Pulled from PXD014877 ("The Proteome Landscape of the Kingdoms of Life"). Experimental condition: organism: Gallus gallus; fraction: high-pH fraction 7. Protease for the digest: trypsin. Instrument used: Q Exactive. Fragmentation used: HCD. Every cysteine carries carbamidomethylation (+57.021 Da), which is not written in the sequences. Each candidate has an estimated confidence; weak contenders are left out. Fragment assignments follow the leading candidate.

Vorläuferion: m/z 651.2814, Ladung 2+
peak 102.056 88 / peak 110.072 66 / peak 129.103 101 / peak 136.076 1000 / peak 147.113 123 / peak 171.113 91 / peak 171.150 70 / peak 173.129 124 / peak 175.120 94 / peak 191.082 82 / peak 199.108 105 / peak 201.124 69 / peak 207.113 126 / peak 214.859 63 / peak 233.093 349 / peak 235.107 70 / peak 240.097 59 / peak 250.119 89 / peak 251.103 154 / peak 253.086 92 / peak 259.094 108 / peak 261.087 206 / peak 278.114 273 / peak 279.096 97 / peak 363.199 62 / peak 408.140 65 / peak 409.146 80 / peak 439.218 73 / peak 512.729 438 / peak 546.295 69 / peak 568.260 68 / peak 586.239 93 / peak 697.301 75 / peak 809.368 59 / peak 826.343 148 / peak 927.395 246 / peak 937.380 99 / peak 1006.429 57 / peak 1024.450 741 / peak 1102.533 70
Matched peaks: 147.11 -> y1 +K, 439.22 -> y3 +YE, 568.26 -> y4 +E, 697.30 -> y5 +E, 826.34 -> y6 +E, 927.40 -> y7 +T, 1024.45 -> y8 +P, 512.73 -> y8^2+, 278.11 -> b2 +YN, 129.10 -> y1-18, 1006.43 -> y8-18, 261.09 -> b2-17, 250.12 -> a2, 171.11 -> internal-PT-28, 199.11 -> internal-PT, 259.09 -> internal-EE, 586.24 -> internal-PTEEE, 102.06 -> imm(E), 136.08 -> imm(Y)
Putative peptide: YNPTEEEYEK (99%)
Mods: none
Error: +1.8 ppm
Share of listed intensity explained: 67%
Cleavages seen: 7 of 9
Protein: Phosphatidylinositol 4-phosphate 3-kinase C2 domain-containing subunit alpha (PIK3C2A, A0A8V0ZLS9)
Species: Gallus gallus
Precursor neutral mass: 1300.548 Da
Residues the ladder does not order: Y1-N2, Y8-E9